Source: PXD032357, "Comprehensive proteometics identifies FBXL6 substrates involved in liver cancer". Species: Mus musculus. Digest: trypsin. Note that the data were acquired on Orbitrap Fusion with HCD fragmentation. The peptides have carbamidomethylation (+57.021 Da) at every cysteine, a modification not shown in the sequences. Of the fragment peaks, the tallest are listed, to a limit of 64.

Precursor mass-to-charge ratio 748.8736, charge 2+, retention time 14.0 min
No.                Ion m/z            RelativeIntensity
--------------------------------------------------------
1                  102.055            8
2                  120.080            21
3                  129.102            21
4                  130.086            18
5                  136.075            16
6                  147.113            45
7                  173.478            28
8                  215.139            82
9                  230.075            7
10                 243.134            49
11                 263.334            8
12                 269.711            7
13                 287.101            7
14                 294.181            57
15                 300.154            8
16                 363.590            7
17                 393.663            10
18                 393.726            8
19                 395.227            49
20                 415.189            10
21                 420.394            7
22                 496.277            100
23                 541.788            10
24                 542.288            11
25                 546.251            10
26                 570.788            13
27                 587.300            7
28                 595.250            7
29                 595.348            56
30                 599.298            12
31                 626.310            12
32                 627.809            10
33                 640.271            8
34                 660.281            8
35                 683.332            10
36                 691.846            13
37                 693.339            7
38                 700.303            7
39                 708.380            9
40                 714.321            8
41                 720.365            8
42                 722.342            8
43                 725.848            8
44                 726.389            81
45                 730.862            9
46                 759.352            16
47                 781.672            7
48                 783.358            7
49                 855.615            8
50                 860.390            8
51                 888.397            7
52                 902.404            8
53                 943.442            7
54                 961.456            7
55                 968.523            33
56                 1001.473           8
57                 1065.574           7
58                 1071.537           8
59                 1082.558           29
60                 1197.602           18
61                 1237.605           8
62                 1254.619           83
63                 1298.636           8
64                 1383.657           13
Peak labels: y1 +K at 147.113, y2 +F at 294.181, y3 +T at 395.227, y4 +T at 496.277, y5 +V at 595.348, y6 +M at 726.389, y7 +K[+114.0429] at 968.523, y8 +N at 1082.558, y8^2 at 541.788, y9 +D at 1197.602, y9^2 at 599.298, y10 +G at 1254.619, y10^2 at 627.809, y11 +E at 1383.657, b2 +LE at 243.134, b3 +G at 300.154, b4 +D at 415.189, b7 +NK[+114.0429]M at 902.404, b8 +V at 1001.473, y1-H2O at 129.102, y1-NH3 at 130.086, y6-H2O at 708.380, y10-NH3 at 1237.605, y11-H2O^2 at 683.332, a2 at 215.139, internal DN at 230.075, internal GDN at 287.101, internal NK[+114.0429]MV at 587.300, Imm-E at 102.055, Imm-F at 120.080, y8^2+i at 542.288
Putative peptide: LEGDNK[+114.0429]MVTTFK - 99%
PTMs: a diglycine remnant of ubiquitin on K6; Molecular formula: C64H105N17O22S; Error: -1.0 ppm; Intensity explained: 74%; Backbone bonds with an ion: 11 of 11; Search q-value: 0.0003; From protein: Fatty acid-binding protein, liver (Fabp1, P12710); Observed mass: 1495.733 Da; Residues whose order the peaks leave open: none